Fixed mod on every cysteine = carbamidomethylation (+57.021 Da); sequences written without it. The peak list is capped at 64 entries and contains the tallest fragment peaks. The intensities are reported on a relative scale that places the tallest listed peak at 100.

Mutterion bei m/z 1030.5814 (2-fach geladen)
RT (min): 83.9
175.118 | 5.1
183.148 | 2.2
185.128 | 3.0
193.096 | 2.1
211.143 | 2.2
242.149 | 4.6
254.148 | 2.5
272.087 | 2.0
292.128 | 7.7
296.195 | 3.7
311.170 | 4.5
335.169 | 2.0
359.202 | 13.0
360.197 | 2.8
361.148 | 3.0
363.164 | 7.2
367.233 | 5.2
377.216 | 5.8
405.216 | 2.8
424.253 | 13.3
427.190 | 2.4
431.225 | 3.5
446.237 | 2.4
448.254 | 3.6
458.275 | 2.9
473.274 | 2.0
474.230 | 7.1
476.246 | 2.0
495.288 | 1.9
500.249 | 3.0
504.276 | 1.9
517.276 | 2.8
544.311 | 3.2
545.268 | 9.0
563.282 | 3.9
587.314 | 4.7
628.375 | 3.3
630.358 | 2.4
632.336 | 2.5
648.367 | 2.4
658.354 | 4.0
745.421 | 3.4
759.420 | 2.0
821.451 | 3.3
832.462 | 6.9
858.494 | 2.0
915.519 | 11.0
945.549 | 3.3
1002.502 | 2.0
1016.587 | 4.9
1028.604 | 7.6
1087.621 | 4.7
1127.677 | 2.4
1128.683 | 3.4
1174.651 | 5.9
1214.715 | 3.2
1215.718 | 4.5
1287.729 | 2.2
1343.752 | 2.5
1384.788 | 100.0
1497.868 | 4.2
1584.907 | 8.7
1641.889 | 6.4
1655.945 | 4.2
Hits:
1. LAGYASIPLSAALGFGLVPSR - 99%
Modifications: none
Share of listed intensity explained: 65%
Cleavages seen: 16 of 20
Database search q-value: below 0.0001
Protein match: Uncharacterized protein (PTTT1_LOCUS33242, A0A8J9T7E9)
Species: Phaeodactylum tricornutum
Stretches of unproven order: L1-A2, G14-F15, G16-L17, P19-S20
Interpreted peaks:
175.118 | 5.1 (y1)
183.148 | 2.2 (int. IP-CO)
185.128 | 3.0 (b2)
193.096 | 2.1 (unknown)
211.143 | 2.2 (int. IP)
242.149 | 4.6 (b3)
254.148 | 2.5 (unknown)
272.087 | 2.0 (unknown)
292.128 | 7.7 (int. AGY)
296.195 | 3.7 (unknown)
311.170 | 4.5 (unknown)
335.169 | 2.0 (unknown)
359.202 | 13.0 (y3)
360.197 | 2.8 (unknown)
361.148 | 3.0 (unknown)
363.164 | 7.2 (int. AGYA)
367.233 | 5.2 (int. GLVP)
377.216 | 5.8 (a4)
405.216 | 2.8 (b4)
424.253 | 13.3 (unknown)
427.190 | 2.4 (unknown)
431.225 | 3.5 (unknown)
446.237 | 2.4 (unknown)
448.254 | 3.6 (a5)
458.275 | 2.9 (y4)
473.274 | 2.0 (unknown)
474.230 | 7.1 (unknown)
476.246 | 2.0 (b5)
495.288 | 1.9 (unknown)
500.249 | 3.0 (unknown)
504.276 | 1.9 (unknown)
517.276 | 2.8 (unknown)
544.311 | 3.2 (y11²⁺)
545.268 | 9.0 (b6-H2O)
563.282 | 3.9 (b6)
587.314 | 4.7 (unknown)
628.375 | 3.3 (y6)
630.358 | 2.4 (unknown)
632.336 | 2.5 (unknown)
648.367 | 2.4 (unknown)
658.354 | 4.0 (b7-H2O)
745.421 | 3.4 (unknown)
759.420 | 2.0 (unknown)
821.451 | 3.3 (unknown)
832.462 | 6.9 (y8)
858.494 | 2.0 (unknown)
915.519 | 11.0 (unknown)
945.549 | 3.3 (y9)
1002.502 | 2.0 (unknown)
1016.587 | 4.9 (y10)
1028.604 | 7.6 (unknown)
1087.621 | 4.7 (y11)
1127.677 | 2.4 (unknown)
1128.683 | 3.4 (unknown)
1174.651 | 5.9 (y12)
1214.715 | 3.2 (unknown)
1215.718 | 4.5 (unknown)
1287.729 | 2.2 (y13)
1343.752 | 2.5 (unknown)
1384.788 | 100.0 (y14)
1497.868 | 4.2 (y15)
1584.907 | 8.7 (y16)
1641.889 | 6.4 (unknown)
1655.945 | 4.2 (y17)

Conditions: Sample species: Phaeodactylum tricornutum. Conditions of this sample: material: cells. Proteins were cut into peptides with trypsin. Spectra from Q Exactive Plus.